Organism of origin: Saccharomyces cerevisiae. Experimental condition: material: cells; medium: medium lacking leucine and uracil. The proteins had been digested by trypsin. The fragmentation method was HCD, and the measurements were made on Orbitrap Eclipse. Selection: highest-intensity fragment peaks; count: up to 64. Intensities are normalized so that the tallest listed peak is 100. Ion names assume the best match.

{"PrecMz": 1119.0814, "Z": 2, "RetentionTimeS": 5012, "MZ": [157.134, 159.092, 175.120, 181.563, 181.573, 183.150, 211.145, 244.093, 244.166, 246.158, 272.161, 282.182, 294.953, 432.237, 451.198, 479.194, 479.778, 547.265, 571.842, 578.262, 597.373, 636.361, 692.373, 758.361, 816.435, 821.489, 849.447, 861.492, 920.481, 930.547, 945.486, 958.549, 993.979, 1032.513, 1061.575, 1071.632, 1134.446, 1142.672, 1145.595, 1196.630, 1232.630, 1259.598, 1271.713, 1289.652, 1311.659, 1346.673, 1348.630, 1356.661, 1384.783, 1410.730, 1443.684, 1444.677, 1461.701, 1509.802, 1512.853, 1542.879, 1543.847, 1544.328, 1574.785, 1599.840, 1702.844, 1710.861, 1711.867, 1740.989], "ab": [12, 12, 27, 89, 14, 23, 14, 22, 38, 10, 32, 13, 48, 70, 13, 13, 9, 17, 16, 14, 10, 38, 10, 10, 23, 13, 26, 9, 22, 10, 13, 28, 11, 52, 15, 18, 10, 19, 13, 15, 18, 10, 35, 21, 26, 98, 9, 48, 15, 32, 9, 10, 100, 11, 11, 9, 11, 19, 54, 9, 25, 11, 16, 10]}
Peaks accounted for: y1 (175.120); b2 (244.093); y7 (849.447); y8 (920.481); y10 (1196.630); y11 (1311.659); y12 (1410.730); y13 (1509.802); y15 (1710.861); y15 iso1 (1711.867)
Peptide candidates:
1) NEIK[Acetyl]NSVVDYLAPVEYSVR, 0.90
Formula: C100H157N25O33
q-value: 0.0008
Protein match: SED5-binding protein 2 (SFB2, P53953)
Location: 214-232
Taxon: Saccharomyces cerevisiae
Neutral mass: 2236.148 Da
Residues the ladder does not order: N1-E2, I3-K4, N5-S6, Y10-L11, P13-V18